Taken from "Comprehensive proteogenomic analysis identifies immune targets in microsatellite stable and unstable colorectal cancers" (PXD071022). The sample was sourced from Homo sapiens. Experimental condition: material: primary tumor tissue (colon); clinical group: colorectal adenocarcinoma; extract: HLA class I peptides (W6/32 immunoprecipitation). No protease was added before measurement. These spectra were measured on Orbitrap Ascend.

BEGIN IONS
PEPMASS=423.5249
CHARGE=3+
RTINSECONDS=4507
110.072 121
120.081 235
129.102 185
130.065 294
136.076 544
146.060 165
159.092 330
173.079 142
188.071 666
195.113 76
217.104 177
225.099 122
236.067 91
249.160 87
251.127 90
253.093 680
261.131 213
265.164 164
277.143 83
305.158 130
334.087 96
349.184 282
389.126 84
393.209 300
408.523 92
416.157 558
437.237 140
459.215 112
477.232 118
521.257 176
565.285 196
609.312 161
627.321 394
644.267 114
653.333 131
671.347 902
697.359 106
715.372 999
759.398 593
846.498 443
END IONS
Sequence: DHYLDKYEW (prob. 0.90)
Formula: C60H77N13O18
Monoisotopic mass: 1267.5510 Da
Precursor error: +1.5 ppm
Explained intensity: 24%
Backbone bonds with an ion: 3 of 8
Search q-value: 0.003
Neutral mass: 1267.553 Da
What each peak is: 253.093: b2 +DH, 416.157: b3 +Y, 644.267: b5 +LD, 459.215: b7-H2O++, 225.099: a2, 110.072: imm H, 136.076: imm Y, 159.092: imm W